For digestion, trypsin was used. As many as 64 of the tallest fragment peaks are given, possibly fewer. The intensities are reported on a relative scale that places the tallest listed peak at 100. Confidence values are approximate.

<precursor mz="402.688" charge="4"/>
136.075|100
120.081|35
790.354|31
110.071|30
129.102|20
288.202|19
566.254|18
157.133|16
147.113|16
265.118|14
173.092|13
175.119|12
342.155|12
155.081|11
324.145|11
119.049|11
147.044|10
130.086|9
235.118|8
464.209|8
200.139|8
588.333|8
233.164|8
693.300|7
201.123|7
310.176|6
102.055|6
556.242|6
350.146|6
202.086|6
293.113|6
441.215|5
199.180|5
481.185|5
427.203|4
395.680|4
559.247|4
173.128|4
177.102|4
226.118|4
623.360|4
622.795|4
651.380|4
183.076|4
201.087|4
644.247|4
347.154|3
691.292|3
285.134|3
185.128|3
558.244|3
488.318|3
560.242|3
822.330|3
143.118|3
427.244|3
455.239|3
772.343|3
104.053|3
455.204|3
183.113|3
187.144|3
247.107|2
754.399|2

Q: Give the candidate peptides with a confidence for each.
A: YEALGFHPHDMYK
Assignment confidence: 0.99

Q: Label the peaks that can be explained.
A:
102.055	imm(E)
104.053	imm(M)
110.071	imm(H)
120.081	imm(F)
129.102	y1-18
130.086	y1-17
136.075	imm(Y)
147.113	y1
157.133	int. AL-28
173.092	int. EA-28
183.076	int. EA-18
185.128	int. AL
201.087	int. EA
235.118	int. HP
265.118	a2
285.134	int. FH
293.113	b2
310.176	y2
342.155	int. GFH
347.154	y5^2
350.146	int. PHD
395.680	y6^2
441.215	y3
455.204	y7-18^2
455.239	int. LGFH
464.209	y7^2
481.185	int. PHDM
556.242	y4
566.254	y9^2
622.795	y10^2
644.247	int. PHDMY
693.300	y5
772.343	y6-18
790.354	y6

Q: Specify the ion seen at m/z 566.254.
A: m/z 566.254, ion y9^2, the last 9 residues (GFHPHDMYK), charge 2+.